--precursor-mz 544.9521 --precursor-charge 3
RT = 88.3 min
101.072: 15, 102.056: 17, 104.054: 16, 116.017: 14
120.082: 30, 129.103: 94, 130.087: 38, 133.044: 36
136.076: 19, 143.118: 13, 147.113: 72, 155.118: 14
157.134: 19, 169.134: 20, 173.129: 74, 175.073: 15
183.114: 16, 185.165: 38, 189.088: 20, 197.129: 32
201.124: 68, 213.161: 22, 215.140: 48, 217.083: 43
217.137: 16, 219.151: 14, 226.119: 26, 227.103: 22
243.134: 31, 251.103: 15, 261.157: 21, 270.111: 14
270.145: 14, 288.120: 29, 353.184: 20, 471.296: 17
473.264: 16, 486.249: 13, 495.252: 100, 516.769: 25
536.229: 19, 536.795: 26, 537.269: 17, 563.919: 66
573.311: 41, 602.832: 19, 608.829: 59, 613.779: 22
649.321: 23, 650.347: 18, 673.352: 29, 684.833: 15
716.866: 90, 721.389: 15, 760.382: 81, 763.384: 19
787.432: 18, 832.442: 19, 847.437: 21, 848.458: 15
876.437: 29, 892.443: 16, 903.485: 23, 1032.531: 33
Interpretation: LSSEALEAARIC[Carbamidomethyl]ANK (firm)
Calculated monoisotopic mass: 1631.8301 Da | Precursor mass error: +2.7 ppm | Intensity explained: 47% | Bonds covered: 10 of 14 | Neutral mass: 1631.834 Da | Residues the ladder does not order: A9-A13
Assignments: 147.113 is y_1, 261.157 is y_2, 832.442 is y_7, 903.485 is y_8, 1032.531 is y_9, 516.769 is y_9^2+, 573.311 is y_10^2+, 608.829 is y_11^2+, 673.352 is y_12^2+, 716.866 is y_13^2+, 760.382 is y_14^2+, 201.124 is b_2, 129.103 is y_1-H2O, 130.087 is y_1-NH3, 183.114 is b_2-H2O, 270.145 is b_3-H2O, 173.129 is a_2, 270.111 is internal SEA-H2O, 288.120 is internal SEA, 102.056 is imm(E), 133.044 is imm(C(cam))

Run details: Origin (species): Homo sapiens. Sample details: material: colorectal tissue, microdissected cells (FFPE); clinical group: adenoma. Method used for fragmentation: HCD.